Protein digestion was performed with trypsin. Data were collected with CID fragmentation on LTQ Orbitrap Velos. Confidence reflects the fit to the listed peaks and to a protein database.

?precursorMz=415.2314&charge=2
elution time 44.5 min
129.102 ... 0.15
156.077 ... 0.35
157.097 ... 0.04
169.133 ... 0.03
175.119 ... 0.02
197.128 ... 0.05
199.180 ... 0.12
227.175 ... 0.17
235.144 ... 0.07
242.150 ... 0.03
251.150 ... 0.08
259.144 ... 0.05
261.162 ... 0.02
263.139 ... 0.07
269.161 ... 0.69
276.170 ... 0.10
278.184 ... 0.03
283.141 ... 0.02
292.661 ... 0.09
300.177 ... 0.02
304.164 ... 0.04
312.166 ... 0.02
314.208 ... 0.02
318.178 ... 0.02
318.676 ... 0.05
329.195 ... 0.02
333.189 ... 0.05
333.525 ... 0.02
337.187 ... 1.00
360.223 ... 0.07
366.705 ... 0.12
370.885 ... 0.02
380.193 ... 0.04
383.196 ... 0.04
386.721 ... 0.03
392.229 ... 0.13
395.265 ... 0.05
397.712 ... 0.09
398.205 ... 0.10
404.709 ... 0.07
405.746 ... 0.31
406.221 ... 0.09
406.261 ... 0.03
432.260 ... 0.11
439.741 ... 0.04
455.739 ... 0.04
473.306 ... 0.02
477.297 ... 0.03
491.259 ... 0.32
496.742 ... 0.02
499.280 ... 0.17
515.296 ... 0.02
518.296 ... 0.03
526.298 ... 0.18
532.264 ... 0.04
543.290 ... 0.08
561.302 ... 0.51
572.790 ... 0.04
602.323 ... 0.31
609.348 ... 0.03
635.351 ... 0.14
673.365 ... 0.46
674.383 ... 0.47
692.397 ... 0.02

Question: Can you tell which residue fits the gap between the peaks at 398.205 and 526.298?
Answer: Subtraction gives 128.093, which matches the residue mass of lysine (K) (128.095).

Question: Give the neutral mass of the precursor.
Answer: From (m/z − 1.00728) × 2 we get 828.448 Da.

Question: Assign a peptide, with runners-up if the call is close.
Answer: GVFKEIH
Probability correct: 99%

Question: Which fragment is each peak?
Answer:
mz,ion
129.102,a2
156.077,y1
157.097,b2
251.150,y2-H2O
269.161,y2
276.170,a3
304.164,b3
337.187,y5(2+)
380.193,y3-H2O
386.721,y6(2+)
398.205,y3
432.260,b4
518.296,internal FKEI
526.298,y4
543.290,b5-H2O
561.302,b5
673.365,y5
674.383,b6